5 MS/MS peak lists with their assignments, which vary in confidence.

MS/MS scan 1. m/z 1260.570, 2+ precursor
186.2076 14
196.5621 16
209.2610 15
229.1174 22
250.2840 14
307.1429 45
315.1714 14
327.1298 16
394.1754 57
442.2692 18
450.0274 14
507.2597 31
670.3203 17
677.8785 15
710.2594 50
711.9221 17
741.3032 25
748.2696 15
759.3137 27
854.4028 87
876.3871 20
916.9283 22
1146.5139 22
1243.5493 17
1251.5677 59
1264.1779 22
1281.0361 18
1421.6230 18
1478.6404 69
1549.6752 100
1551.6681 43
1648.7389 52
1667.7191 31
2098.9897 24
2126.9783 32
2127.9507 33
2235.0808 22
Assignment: no reliable match
Precursor neutral mass: 2519.125 Da

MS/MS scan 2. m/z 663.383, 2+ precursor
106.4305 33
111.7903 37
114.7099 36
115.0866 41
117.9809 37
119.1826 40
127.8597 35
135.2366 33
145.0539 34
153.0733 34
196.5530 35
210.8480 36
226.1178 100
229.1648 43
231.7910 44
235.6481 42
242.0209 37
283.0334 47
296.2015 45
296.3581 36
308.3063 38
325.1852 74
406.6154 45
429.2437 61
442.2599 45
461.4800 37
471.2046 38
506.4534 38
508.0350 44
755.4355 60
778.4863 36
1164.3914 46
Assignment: PQVVFVLGGPGAGK
Chance of being right: 35%
Not ruled out: none of these (confidence 65%)
Precursor neutral mass: 1324.751 Da
Annotated peaks: 226.1178 -> b2; 325.1852 -> b3; 429.2437 -> y5; 755.4355 -> y9

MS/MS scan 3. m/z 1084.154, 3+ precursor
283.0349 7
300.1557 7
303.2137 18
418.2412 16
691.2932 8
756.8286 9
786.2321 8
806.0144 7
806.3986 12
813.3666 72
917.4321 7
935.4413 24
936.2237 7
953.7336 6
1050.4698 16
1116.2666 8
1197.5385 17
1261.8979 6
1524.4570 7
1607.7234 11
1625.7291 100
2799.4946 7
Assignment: SYLHQFYEEC[Carbamidomethyl]TASIWERDEDFQIQR
Chance of being right: 25%
Not ruled out: none of these (confidence 75%)
Precursor neutral mass: 3249.440 Da
Annotated peaks: 917.4321 -> y7-H2O; 935.4413 -> y7; 1050.4698 -> y8; 1197.5385 -> b9; 1625.7291 -> prec^2

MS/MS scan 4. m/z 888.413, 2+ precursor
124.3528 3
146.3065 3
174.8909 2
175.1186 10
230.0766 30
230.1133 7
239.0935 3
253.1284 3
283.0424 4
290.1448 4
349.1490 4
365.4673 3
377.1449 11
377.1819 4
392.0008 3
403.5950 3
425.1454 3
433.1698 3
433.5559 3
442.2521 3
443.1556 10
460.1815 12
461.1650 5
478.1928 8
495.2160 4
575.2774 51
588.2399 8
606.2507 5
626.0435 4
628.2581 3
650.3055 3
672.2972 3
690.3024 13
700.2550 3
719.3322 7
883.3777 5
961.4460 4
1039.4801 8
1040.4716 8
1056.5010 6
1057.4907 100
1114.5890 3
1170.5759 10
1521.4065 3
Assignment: DNFTQIPNGVN[Deamidated]GVEDR
Chance of being right: 99%
Not ruled out: none
Elemental formula: C74H114N22O29
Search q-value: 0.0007
Precursor neutral mass: 1774.811 Da
Residues whose order the peaks leave open: D1-N2, P7-V10, G12-E14
Annotated peaks: 175.1186 -> y1; 230.0766 -> b2; 230.1133 -> int. TQ; 290.1448 -> y2; 349.1490 -> a3; 377.1449 -> b3; 377.1819 -> int. FTQ; 460.1815 -> b4-H2O; 461.1650 -> b4-NH3; 478.1928 -> b4; 575.2774 -> y5; 588.2399 -> b5-H2O; 606.2507 -> b5; 672.2972 -> y6-H2O; 690.3024 -> y6; 719.3322 -> b6; 1039.4801 -> y10-H2O; 1040.4716 -> y10-NH3; 1057.4907 -> y10; 1170.5759 -> y11

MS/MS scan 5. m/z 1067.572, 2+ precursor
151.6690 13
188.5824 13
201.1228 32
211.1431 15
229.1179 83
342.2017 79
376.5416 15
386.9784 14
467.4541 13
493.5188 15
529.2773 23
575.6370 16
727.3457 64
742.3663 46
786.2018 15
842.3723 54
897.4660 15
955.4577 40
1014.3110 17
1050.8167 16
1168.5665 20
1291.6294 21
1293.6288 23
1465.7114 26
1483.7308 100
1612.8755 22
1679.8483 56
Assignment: EVILPVPAFNVIN[Deamidated]GGSHAGNK
Chance of being right: 90%
Not ruled out: none
Elemental formula: C96H152N26O29
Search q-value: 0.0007
Precursor neutral mass: 2133.129 Da
Residues whose order the peaks leave open: E1-V2, P5-V6, P7-F9, N10-V11, G14-K21
Annotated peaks: 201.1228 -> a2; 211.1431 -> int. LP; 229.1179 -> b2; 342.2017 -> b3; 529.2773 -> int. PAFNV; 727.3457 -> y8; 742.3663 -> y15^2; 842.3723 -> y9; 955.4577 -> y10; 1168.5665 -> y12; 1465.7114 -> y15-H2O; 1483.7308 -> y15; 1679.8483 -> y17

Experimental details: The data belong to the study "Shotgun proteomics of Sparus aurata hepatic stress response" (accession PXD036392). Source organism: Sparus aurata. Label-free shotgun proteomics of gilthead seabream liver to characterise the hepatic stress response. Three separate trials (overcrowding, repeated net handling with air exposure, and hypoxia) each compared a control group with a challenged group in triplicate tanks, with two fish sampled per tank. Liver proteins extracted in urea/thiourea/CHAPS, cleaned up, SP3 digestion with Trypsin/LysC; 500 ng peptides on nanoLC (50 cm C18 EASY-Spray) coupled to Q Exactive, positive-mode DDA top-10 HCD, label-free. Digestion was done with trypsin. The peptides were measured on Q Exactive.